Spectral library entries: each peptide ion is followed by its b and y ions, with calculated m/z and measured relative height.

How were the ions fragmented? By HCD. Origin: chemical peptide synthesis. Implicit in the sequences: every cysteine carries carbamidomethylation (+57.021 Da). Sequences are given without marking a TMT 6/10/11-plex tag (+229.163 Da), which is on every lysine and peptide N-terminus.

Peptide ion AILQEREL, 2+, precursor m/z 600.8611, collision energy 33
[132.1019, 120] [y1];
[261.1445, 80] [y2];
[301.2073, 719] [b1];
[414.2914, 769] [b2];
[417.2456, 549] [y3];
[470.7925, 999] [b6²⁺];
[527.3754, 629] [b3];
[535.3138, 889] [b7²⁺];
[546.2882, 60] [y4];
[655.4340, 609] [b4];
[674.3468, 180] [y5];
[784.4766, 579] [b5];
[787.4308, 450] [y6];
[900.5149, 430] [y7]

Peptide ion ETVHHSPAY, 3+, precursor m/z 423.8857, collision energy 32
[182.0812, 370] [y1];
[253.1183, 20] [y2];
[348.6975, 40] [b4²⁺];
[359.2128, 20] [b1];
[417.2270, 320] [b5²⁺];
[460.2605, 130] [b2];
[460.7430, 999] [b6²⁺];
[509.2694, 260] [b7²⁺];
[544.7880, 140] [b8²⁺];
[559.3289, 240] [b3];
[696.3878, 699] [b4];
[833.4467, 40] [b5];
[920.4788, 20] [b6]

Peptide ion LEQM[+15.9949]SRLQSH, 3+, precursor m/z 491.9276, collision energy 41
[156.0768, 999] [y1];
[243.1088, 220] [y2];
[320.6799, 50] [y5²⁺];
[343.2543, 300] [b1];
[364.1959, 20] [y6²⁺];
[371.1674, 30] [y3];
[472.2969, 559] [b2];
[484.2514, 40] [y4];
[495.7656, 50] [b6²⁺];
[552.3077, 40] [b7²⁺];
[600.3555, 280] [b3];
[616.3370, 30] [b8²⁺];
[640.3525, 20] [y5];
[727.3846, 70] [y6];
[747.3909, 10] [b4]

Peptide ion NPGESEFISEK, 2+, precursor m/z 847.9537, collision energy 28
[344.2131, 999] [b1];
[376.2757, 250] [y1];
[441.2659, 40] [b2];
[498.2874, 40] [b3];
[505.3183, 80] [y2];
[592.3503, 310] [y3];
[627.3300, 140] [b4];
[676.3508, 240] [y10²⁺];
[705.4344, 110] [y4];
[714.3620, 30] [b5];
[843.4046, 120] [b6];
[852.5028, 130] [y5];
[981.5454, 40] [y6];
[990.4730, 80] [b7];
[1068.5775, 110] [y7];
[1103.5570, 100] [b8];
[1190.5891, 20] [b9];
[1197.6200, 30] [y8];
[1254.6415, 20] [y9];
[1319.6317, 50] [b10];
[1351.6943, 340] [y10]

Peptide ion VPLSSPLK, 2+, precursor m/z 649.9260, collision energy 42
[329.2386, 999] [b1];
[337.2259, 10] [y4²⁺];
[376.2757, 470] [y1];
[426.2914, 50] [b2];
[485.8104, 20] [y7²⁺];
[489.3598, 60] [y2];
[539.3754, 60] [b3];
[586.4125, 719] [y3];
[626.4075, 80] [b4];
[673.4446, 240] [y4];
[713.4395, 70] [b5];
[760.4766, 310] [y5];
[873.5607, 90] [y6];
[970.6135, 589] [y7]

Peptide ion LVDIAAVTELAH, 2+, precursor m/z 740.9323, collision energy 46
[156.0768, 999] [y1];
[227.1139, 240] [y2];
[340.1979, 20] [y3];
[343.2543, 270] [b1];
[442.3227, 130] [b2];
[557.3496, 919] [b3];
[670.4337, 440] [b4];
[741.4708, 569] [b5];
[812.5079, 440] [b6];
[911.5764, 80] [b7];
[1012.6240, 20] [b8]